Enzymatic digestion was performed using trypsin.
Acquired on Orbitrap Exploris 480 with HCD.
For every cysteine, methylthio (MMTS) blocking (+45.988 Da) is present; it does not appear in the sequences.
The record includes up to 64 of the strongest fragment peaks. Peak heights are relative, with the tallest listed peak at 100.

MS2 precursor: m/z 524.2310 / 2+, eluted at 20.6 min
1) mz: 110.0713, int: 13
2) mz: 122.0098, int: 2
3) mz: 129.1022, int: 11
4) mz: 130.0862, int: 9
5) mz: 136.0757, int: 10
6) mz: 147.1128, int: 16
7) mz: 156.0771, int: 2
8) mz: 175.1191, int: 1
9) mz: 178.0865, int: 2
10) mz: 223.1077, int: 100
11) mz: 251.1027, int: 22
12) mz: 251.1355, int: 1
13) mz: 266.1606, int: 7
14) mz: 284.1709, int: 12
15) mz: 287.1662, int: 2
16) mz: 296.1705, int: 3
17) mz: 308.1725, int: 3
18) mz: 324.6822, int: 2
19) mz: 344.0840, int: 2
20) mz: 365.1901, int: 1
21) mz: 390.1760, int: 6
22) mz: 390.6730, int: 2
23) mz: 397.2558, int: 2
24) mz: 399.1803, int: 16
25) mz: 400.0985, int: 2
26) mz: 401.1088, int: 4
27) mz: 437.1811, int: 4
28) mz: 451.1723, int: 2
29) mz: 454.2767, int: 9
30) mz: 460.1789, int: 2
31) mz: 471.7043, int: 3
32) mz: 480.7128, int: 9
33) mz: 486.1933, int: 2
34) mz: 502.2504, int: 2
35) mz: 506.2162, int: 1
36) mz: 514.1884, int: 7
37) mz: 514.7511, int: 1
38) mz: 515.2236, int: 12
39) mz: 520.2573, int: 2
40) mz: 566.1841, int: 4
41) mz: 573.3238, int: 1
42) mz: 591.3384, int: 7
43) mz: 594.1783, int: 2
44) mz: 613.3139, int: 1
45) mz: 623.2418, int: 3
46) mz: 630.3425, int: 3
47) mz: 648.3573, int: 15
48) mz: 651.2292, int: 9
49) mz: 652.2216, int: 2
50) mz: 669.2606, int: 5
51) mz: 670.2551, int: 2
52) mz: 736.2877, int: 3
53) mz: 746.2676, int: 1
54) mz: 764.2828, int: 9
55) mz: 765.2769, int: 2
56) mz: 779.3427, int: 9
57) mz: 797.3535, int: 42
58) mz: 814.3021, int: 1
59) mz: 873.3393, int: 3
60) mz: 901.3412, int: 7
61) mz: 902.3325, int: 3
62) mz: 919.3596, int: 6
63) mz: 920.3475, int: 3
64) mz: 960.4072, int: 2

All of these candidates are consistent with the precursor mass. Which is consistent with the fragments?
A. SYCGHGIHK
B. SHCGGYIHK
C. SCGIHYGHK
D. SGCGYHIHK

A, sequence SYCGHGIHK. Looking at matched b and y ions, we get 18 for A, 8 for B, 7 for C and 8 for D.

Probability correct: 99%
Assignments:
  110.0713 H immonium
  129.1022 y1-H2O+
  130.0862 y1-NH3+
  136.0757 Y immonium
  147.1128 y1+
  223.1077 a2+
  251.1027 b2+
  266.1606 y2-H2O+
  284.1709 y2+
  296.1705 y5++
  308.1725 int(HGI)
  324.6822 y6++
  344.0840 int(CGH)
  365.1901 int(GHGI)
  397.2558 y3+
  399.1803 y7++
  400.0985 b3+
  401.1088 int(CGHG)
  451.1723 b8++
  454.2767 y4+
  480.7128 y8++
  515.2236 prec-H2O++
  566.1841 a5+
  591.3384 y5+
  594.1783 b5+
  648.3573 y6+
  736.2877 a7+
  746.2676 b7-H2O+
  764.2828 b7+
  797.3535 y7+
  901.3412 b8+
  960.4072 y8+